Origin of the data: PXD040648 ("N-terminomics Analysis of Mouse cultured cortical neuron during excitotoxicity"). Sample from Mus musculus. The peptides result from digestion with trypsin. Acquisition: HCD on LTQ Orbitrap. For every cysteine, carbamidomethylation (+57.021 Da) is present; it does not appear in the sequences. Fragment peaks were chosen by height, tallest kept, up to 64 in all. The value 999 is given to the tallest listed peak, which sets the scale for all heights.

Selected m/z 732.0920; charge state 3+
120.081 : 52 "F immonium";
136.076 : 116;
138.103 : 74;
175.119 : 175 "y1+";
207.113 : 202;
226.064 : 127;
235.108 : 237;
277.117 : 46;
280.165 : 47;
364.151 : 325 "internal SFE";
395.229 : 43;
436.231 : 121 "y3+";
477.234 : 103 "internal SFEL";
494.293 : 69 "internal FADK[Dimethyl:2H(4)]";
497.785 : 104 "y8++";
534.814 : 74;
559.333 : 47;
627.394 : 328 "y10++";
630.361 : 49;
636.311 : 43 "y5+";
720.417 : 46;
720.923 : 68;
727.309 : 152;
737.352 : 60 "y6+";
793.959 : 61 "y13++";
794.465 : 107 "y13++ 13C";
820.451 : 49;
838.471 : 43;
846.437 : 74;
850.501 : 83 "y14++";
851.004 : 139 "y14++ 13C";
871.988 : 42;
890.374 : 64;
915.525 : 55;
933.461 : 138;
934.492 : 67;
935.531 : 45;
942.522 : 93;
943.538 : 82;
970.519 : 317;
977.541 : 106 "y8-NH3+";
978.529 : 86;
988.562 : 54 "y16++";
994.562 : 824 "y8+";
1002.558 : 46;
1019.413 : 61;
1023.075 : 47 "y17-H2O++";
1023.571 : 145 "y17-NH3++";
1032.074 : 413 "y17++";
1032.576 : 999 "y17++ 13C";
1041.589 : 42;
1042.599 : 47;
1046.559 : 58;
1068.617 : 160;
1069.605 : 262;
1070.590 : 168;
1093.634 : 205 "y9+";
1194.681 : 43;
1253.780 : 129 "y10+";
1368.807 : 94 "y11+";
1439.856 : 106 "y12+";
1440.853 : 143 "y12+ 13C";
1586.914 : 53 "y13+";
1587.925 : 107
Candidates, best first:
1. [Dimethyl:2H(4)]-VSFELFADK[Dimethyl:2H(4)]VPK[Dimethyl:2H(4)]TAENFR	0.90
Precursor error: -2.1 ppm | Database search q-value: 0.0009 | Organism: Mus musculus | Observed mass: 2193.254 Da | Residues the ladder does not order: F3-E4, P11-K12, A14-E15, N16-F17